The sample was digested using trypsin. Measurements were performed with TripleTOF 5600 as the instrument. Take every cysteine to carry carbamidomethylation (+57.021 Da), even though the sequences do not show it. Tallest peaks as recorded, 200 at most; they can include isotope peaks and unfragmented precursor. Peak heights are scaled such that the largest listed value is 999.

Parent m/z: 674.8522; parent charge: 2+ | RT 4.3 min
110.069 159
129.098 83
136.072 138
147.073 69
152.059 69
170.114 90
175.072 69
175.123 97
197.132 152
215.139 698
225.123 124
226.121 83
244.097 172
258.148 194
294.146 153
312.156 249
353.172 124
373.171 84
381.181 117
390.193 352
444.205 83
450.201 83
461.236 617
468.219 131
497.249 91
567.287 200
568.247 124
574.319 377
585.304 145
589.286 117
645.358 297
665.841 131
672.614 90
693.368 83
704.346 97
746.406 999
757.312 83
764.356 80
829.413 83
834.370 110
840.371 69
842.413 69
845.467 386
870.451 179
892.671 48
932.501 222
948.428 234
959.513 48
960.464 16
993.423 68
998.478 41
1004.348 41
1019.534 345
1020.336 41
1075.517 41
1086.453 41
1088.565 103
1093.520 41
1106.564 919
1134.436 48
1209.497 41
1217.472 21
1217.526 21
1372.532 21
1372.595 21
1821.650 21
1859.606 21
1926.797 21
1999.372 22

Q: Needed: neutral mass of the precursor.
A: A neutral mass of 1347.690 Da follows from (m/z − 1.00728) × 2.

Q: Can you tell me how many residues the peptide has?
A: A total of 13 residues.

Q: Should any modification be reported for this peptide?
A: No, none.

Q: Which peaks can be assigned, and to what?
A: 175.072 = int(SS) | 215.139 = a2+ | 225.123 = b2-H2O+ | 258.148 = y2-H2O+ | 312.156 = b3-H2O+ | 373.171 = y3-NH3+ | 390.193 = y3+ | 444.205 = y4-NH3+ | 461.236 = y4+ | 574.319 = y5+ | 645.358 = y6+ | 665.841 = parent-H2O++ | 704.346 = b7+ | 746.406 = y7+ | 845.467 = y8+ | 870.451 = b9-H2O+ | 932.501 = y9+ | 959.513 = b10+ | 1019.534 = y10+ | 1088.565 = y11-H2O+ | 1106.564 = y11+

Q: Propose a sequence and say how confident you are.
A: EISSSVTAIANEK
Confidence in the match: 99%